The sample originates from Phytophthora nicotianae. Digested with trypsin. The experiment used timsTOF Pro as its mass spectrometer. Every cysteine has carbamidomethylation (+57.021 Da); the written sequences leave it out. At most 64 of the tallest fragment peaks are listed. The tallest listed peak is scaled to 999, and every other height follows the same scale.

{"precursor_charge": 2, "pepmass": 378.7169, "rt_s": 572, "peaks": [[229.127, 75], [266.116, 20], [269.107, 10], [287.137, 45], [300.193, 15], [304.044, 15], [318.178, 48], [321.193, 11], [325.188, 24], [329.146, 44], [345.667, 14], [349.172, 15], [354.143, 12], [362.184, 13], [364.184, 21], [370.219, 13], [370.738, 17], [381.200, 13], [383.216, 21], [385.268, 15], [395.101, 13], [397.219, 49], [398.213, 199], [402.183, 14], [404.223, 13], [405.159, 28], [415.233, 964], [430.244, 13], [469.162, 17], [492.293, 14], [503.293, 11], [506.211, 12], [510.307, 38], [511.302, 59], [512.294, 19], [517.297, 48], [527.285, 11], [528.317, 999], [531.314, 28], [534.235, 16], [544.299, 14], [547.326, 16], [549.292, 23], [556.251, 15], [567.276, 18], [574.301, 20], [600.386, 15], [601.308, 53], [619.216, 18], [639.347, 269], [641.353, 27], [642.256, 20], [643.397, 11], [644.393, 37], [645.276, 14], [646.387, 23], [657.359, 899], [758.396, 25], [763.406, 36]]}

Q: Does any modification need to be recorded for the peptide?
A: No modifications to list.

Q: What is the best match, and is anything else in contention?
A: VELPNGK (near certain)

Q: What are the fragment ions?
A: 318.178 y3, 325.188 int LPN, 397.219 y4-H2O, 415.233 y4, 528.317 y5, 639.347 y6-H2O, 657.359 y6

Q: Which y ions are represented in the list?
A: y3, y4, y5 and y6.

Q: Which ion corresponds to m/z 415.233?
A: That's y4 at m/z 415.233, in other words the last 4 residues (PNGK), charge 1+.

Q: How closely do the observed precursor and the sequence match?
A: Theoretical m/z = 378.7162, thus error = +2.0 ppm.

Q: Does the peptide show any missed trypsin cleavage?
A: No, none.